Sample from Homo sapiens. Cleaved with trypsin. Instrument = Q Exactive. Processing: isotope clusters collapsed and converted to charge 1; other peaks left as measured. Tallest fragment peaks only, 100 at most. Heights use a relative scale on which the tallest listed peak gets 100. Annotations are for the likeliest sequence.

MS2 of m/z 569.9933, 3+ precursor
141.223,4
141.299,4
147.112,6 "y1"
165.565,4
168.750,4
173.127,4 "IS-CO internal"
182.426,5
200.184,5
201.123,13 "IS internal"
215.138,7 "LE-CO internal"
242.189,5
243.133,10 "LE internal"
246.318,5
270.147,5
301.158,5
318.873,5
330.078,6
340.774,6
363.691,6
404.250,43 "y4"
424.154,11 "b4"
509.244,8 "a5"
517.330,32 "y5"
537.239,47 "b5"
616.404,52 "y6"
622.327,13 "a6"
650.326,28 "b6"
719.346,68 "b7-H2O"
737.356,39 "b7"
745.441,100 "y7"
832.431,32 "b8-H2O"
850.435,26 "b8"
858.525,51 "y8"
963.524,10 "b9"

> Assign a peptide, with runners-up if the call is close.
DGHNLISLLEVLSGIK
Confidence in the match: secure

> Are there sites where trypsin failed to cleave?
No missed cleavages.

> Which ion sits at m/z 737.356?
The signal at m/z 737.356 corresponds to b7, namely the first 7 residues (DGHNLIS), charge 1+.